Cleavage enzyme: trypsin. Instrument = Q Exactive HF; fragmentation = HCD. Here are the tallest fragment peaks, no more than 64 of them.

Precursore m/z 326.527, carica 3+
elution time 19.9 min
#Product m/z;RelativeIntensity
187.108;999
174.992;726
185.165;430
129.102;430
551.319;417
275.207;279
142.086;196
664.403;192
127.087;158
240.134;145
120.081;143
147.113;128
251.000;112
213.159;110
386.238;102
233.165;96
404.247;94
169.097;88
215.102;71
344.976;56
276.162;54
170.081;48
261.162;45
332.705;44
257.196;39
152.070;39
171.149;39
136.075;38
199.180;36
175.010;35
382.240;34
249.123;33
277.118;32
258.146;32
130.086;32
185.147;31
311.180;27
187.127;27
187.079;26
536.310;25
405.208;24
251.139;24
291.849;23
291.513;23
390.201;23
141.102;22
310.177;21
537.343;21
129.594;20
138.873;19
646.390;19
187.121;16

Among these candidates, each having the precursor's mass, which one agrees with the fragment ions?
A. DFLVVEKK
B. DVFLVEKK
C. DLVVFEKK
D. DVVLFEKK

Chosen: D (DVVLFEKK).

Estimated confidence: 99%
Peak annotations:
imm. F 120.081
y1-H2O 129.102
y2-NH3 2+ 129.594
y1-NH3 130.086
y1 147.113
int(VL-CO) 185.165
a2 187.108
int(VL) 213.159
b2 215.102
int(LF-CO) 233.165
int(EK-H2O) 240.134
int(FE-CO) 249.123
y2-H2O 257.196
int(EK) 258.146
int(LF) 261.162
y2 275.207
y4 2+ 276.162
int(FE) 277.118
y5 2+ 332.705
y6 2+ 382.240
y3-H2O 386.238
int(LFE) 390.201
y3 404.247
y4 551.319
y5-H2O 646.390
y5 664.403